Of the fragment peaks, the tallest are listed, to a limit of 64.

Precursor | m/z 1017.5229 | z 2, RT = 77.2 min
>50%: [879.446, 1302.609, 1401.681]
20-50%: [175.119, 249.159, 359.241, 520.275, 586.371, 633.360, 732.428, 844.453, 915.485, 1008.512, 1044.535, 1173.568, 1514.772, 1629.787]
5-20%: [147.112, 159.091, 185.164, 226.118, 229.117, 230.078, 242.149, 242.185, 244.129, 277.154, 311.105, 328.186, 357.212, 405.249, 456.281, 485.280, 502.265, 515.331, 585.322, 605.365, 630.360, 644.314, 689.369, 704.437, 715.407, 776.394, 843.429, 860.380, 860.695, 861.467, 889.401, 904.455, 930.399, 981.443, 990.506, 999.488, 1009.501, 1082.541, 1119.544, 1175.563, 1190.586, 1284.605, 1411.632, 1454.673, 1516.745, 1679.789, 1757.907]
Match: YLKDLVEEEAEEAGVALR (0.99)
Mass error: -0.2 ppm
Share of listed intensity explained: 78%
Bonds covered: 14 of 17
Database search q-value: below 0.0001
Protein: Interleukin-1 receptor-associated kinase 1 (IRAK1, P51617)
Position in protein: 433-450
Organism: Homo sapiens
Neutral mass: 2033.031 Da
Residues the ladder does not order: Y1-L2, G14-V15, A16-L17
Explained peaks: y1 175.12, int. DL 229.12, int. LK 242.19, int. KD 244.13, a2 249.16, b2 277.15, int. DLV 328.19, int. LKD 357.21, y3 359.24, b3 405.25, int. KDLV 456.28, b4-H2O 502.27, y5 515.33, b4 520.28, y6 586.37, a5 605.37, b5 633.36, y7 715.41, b6 732.43, y8 844.45, b7 861.47, y16(2+) 879.45, y9 915.49, b8 990.51, precursor-H2O(2+) 1008.51, y10 1044.54, b9 1119.54, y11 1173.57, b10 1190.59, y12-H2O 1284.61, y12 1302.61, y13 1401.68, y14 1514.77, y15 1629.79, y16 1757.91

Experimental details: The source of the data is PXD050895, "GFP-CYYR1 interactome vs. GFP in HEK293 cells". Sample organism: Homo sapiens. Experimental condition: strain: HEK293; material: cell lysate; extract: GFP-Trap affinity pull-down. Proteins were proteolysed with trypsin. Spectra from Q Exactive HF-X, fragmentation method HCD.